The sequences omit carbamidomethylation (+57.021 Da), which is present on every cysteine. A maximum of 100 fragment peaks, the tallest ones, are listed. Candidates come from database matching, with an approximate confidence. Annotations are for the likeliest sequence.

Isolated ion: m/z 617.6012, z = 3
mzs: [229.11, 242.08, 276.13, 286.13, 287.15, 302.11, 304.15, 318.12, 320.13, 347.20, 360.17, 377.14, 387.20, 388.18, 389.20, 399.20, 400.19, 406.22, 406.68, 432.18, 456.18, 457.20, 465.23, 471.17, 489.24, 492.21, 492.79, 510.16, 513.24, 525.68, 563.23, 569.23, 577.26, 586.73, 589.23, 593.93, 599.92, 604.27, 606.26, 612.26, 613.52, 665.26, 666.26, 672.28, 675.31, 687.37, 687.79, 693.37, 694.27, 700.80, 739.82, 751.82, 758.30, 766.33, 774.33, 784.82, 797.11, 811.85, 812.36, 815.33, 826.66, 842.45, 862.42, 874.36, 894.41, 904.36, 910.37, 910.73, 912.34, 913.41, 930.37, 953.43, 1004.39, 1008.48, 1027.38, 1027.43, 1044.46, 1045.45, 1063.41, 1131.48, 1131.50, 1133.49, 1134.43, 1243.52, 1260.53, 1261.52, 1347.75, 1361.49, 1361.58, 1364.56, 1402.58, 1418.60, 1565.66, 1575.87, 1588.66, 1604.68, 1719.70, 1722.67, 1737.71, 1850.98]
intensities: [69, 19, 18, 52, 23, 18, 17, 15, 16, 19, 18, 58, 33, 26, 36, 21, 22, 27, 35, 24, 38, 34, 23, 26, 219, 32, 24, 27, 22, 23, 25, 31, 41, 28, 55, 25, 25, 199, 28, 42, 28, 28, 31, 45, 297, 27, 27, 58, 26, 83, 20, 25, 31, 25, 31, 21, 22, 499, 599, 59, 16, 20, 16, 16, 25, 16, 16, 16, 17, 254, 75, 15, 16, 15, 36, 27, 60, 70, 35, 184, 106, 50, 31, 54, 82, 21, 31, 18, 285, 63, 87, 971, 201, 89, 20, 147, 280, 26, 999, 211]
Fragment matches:
320.13: DGF internal
400.19: y(3)-H2O
406.68: y(7)²⁺
457.20: y(8)²⁺
489.24: y(4)
604.27: y(5)
672.28: y(12)-H2O²⁺
675.31: y(6)
700.80: y(13)-H2O²⁺
774.33: y(14)-H2O²⁺
811.85: y(15)²⁺
812.36: y(7)
913.41: y(8)
1027.43: y(9)-NH3
1044.46: y(9)
1131.48: y(10)
1260.53: y(11)
1361.58: y(12)
1418.60: y(13)
1565.66: y(14)
1604.68: y(15)-H2O
1719.70: y(16)-H2O
1737.71: y(16)
Best match: IDGFGTESMTHADAQDR (confident, 99%)
Modified residues: none | Precursor error: -4.5 ppm | Explained intensity: 68% | Bond coverage: 13 of 16 | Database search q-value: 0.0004 | Taxon: Mus musculus | Termini: one end was not made by the enzyme | Stretches of unproven order: A14-R17

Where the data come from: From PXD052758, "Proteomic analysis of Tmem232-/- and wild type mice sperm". The material is from Mus musculus. Sperm lysed in 8 M urea with protease inhibitors, sonicated, BCA-quantified, trypsin-digested, TMT-labelled; UPLC coupled to timsTOF Pro; MaxQuant search against UniProt mouse. Sample conditions: material: sperm from caudal epididymis; time: 8 weeks old; multiplexed genotypes: Tmem232 knockout and wild type. The sample was digested using trypsin. Instrument = timsTOF Pro. Fragment m/z values are singly charged equivalents where a charge could be assigned, and as recorded otherwise.